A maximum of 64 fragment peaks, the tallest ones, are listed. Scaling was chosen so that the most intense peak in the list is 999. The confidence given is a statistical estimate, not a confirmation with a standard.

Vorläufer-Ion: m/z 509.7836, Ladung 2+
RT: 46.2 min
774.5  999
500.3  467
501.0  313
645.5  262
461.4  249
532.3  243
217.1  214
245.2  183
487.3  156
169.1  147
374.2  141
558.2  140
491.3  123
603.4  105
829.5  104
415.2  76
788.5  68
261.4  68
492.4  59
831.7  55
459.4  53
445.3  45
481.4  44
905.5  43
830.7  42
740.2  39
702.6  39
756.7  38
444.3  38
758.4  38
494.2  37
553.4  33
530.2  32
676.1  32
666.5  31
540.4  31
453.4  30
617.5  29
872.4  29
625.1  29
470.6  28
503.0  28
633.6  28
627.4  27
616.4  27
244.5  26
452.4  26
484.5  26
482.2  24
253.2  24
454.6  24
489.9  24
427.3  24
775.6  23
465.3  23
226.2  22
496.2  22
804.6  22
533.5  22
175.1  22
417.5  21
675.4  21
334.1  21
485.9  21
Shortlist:
1) LMELASINK - very strong
PTMs: none
Monoisotopic mass: 1017.5529 Da
Precursor error: -0.2 ppm
Matched intensity: 57%
Measured neutral mass: 1017.553 Da
Stretches of unproven order: S6-I7
Annotation:
774.5  999 (y7)
500.3  467 (prec-18^2+)
501.0  313 (n/a)
645.5  262 (y6)
461.4  249 (y4)
532.3  243 (y5)
217.1  214 (a2)
245.2  183 (b2)
487.3  156 (b4)
169.1  147 (n/a)
374.2  141 (b3 or y3)
558.2  140 (n/a)
491.3  123 (n/a)
603.4  105 (n/a)
829.5  104 (n/a)
415.2  76 (n/a)
788.5  68 (n/a)
261.4  68 (n/a)
492.4  59 (n/a)
831.7  55 (n/a)
459.4  53 (n/a)
445.3  45 (n/a)
481.4  44 (n/a)
905.5  43 (y8)
830.7  42 (n/a)
740.2  39 (n/a)
702.6  39 (n/a)
756.7  38 (n/a)
444.3  38 (n/a)
758.4  38 (b7)
494.2  37 (n/a)
553.4  33 (n/a)
530.2  32 (n/a)
676.1  32 (n/a)
666.5  31 (n/a)
540.4  31 (b5-18)
453.4  30 (n/a)
617.5  29 (n/a)
872.4  29 (b8)
625.1  29 (n/a)
470.6  28 (n/a)
503.0  28 (n/a)
633.6  28 (n/a)
627.4  27 (n/a)
616.4  27 (n/a)
244.5  26 (n/a)
452.4  26 (n/a)
484.5  26 (n/a)
482.2  24 (n/a)
253.2  24 (n/a)
454.6  24 (n/a)
489.9  24 (n/a)
427.3  24 (n/a)
775.6  23 (y7 13C)
465.3  23 (n/a)
226.2  22 (n/a)
496.2  22 (n/a)
804.6  22 (n/a)
533.5  22 (y5 13C)
175.1  22 (n/a)
417.5  21 (n/a)
675.4  21 (n/a)
334.1  21 (n/a)
485.9  21 (n/a)

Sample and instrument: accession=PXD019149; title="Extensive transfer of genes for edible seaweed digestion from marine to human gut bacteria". Source organism: Bacteroides thetaiotaomicron. Bacteroides thetaiotaomicron strain 3731 was grown on seaweed-derived carrageenan or galactose as the sole carbon source, in triplicate. Soluble, secreted and membrane proteomes were enriched and analysed by LC-MS/MS to find proteins used in seaweed polysaccharide degradation. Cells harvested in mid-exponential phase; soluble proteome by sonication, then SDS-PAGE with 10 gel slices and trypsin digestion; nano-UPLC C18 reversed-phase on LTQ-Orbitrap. The protein sample was treated with trypsin for digestion. Spectra were acquired by CID fragmentation; the instrument was LTQ Orbitrap Classic. Fragment tolerance: 0.5 m/z.